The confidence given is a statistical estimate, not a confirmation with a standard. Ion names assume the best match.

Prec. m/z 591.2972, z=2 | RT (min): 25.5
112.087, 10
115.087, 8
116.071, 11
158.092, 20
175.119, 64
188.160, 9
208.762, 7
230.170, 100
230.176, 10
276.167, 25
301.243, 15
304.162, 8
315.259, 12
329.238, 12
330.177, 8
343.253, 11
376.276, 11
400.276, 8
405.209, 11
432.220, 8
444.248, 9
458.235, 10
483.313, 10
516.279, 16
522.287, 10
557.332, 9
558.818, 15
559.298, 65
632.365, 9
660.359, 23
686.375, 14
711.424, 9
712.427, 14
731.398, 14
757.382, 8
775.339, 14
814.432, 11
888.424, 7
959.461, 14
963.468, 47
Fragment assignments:
ion	m/z
y_1	175.119
y_2	304.162
y_3	432.220
y_1-NH3	158.092
b_2-CH4SO	444.248
b_3-CH4SO	557.332
b_4-CH4SO	686.375
b_5-CH4SO	814.432
parent-CH4SO²⁺	559.298
Imm-R-NH3	112.087
cleaved tag	230.170
Proposed sequence: (tmt)-M(ox)MLEQER (tentative); or (tmt)-MM(ox)LEQER (speculative)
From protein: Kinesin-1 heavy chain (KIF5B, P33176); Location: 740-746; Organism: Homo sapiens; Observed mass: 1180.580 Da

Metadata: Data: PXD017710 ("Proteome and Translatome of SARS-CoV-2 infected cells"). The sample derives from Homo sapiens. Sample details: run type: fraction series; material: cells; fraction: 3. enzyme=trypsin. The mass spectrometer used was Q Exactive HF, with HCD as the fragmentation method.